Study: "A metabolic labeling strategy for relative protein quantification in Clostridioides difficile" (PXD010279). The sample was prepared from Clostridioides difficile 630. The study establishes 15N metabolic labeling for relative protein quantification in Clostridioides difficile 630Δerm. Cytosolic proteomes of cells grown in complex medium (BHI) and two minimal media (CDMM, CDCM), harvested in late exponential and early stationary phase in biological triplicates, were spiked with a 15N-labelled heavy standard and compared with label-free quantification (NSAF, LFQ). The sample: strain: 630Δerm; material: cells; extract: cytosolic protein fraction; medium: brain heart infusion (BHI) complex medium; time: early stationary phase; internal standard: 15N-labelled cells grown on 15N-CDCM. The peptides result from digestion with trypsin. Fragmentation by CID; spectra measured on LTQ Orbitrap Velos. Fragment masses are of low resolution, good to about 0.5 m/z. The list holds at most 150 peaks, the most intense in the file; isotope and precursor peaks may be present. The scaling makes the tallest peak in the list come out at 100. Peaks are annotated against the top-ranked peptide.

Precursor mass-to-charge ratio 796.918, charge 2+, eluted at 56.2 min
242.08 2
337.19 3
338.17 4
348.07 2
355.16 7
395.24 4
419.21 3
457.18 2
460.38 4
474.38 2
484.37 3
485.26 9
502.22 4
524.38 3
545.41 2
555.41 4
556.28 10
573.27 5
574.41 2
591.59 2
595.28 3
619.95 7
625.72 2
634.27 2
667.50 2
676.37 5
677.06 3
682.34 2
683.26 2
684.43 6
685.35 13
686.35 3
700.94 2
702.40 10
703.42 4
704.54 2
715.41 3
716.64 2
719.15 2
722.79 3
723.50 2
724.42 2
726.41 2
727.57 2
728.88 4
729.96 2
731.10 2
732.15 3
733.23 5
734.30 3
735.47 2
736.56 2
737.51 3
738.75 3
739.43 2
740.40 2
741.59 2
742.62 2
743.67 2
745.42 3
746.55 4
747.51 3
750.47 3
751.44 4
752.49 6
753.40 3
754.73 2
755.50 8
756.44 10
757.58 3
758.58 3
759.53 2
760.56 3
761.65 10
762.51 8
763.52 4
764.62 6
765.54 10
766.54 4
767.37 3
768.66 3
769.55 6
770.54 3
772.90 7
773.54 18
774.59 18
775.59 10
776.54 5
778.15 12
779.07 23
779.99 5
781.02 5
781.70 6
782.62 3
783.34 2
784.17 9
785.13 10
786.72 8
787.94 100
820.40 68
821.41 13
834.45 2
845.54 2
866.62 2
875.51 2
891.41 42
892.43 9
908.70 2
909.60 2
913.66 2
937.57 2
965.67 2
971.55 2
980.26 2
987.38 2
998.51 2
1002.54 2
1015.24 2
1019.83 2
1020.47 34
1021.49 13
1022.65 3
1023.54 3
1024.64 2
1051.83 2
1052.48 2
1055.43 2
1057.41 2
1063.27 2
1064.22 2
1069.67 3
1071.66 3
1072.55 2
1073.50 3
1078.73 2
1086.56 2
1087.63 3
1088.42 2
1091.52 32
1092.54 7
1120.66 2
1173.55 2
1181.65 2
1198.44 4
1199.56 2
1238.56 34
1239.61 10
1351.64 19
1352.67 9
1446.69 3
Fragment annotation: y3 (395.24); y4 (524.38); y5 (595.28); y7 (820.40); y8 (891.41); y9 (1020.47); y10 (1091.52); y11 (1238.56); y12 (1351.64); b2 (242.08); b3 (355.16); b5 (573.27); b6 (702.40); b7 (773.54); b10 (1069.67); b13 (1446.69); y9-18 (1002.54); y10-18 (1073.50); b3-18 (337.19); b3-17 (338.17); b4-18 (484.37); b4-17 (485.26); b5-17 (556.28); b6-18 (684.43); b6-17 (685.35); b7-18 (755.50); b7-17 (756.44); a7 (745.42); precursor-18^2 (787.94); b5 13C (574.41); b6-17 13C (686.35); b6 13C (703.42); b7-17 13C (757.58); y7 13C (821.41); y8 13C (892.43); y9 13C (1021.49); y10 13C (1092.54); y11 13C (1239.61); y12 13C (1352.67)
Candidates, best first:
1) QIIFAEAPQAETFK	very high, 99%
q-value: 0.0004; Species: Clostridioides difficile; Precursor neutral mass: 1591.821 Da